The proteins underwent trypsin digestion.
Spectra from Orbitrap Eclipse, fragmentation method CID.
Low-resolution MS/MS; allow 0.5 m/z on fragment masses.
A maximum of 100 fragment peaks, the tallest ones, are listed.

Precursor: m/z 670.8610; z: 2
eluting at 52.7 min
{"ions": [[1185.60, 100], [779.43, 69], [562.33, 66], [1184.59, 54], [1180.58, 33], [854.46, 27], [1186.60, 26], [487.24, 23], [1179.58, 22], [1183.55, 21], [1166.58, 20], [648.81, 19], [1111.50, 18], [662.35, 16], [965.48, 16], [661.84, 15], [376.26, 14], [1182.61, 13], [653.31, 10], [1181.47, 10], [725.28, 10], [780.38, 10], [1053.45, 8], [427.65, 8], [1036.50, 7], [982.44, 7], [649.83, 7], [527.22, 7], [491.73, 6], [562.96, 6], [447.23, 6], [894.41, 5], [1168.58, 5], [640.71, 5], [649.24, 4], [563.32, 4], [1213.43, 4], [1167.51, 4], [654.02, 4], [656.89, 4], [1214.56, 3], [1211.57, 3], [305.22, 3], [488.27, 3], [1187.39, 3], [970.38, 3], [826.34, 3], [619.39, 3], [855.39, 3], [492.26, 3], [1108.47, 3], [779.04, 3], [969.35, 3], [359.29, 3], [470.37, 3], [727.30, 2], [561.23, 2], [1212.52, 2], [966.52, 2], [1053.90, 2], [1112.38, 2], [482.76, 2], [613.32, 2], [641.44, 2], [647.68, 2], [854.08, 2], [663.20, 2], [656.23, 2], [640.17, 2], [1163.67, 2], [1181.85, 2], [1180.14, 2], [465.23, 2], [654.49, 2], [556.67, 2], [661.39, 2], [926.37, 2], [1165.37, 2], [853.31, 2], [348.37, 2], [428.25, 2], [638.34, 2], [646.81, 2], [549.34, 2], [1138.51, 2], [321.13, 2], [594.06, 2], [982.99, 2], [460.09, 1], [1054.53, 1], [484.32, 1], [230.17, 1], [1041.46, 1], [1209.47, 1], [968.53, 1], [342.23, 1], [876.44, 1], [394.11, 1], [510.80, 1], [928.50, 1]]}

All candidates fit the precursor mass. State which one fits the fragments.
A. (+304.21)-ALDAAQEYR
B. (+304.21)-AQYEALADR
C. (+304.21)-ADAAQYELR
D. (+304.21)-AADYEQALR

D = (+304.21)-AADYEQALR.

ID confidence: 99%
Assigned peaks: y6 = 779.43 | b3 = 562.33 | b5 = 854.46 | y4 = 487.24 | b8 = 1166.58 | y8 = 965.48 | precursor-H2O++ = 661.84 | b1 = 376.26 | b4 = 725.28 | y6 M+1 = 780.38 | b7 = 1053.45 | b7-NH3 = 1036.50 | b6 = 982.44 | b2 = 447.23 | y7 = 894.41 | b8 M+1 = 1167.51 | y4 M+1 = 488.27 | b5 M+1 = 855.39 | y3 = 359.29 | y4-NH3 = 470.37 | y8 M+1 = 966.52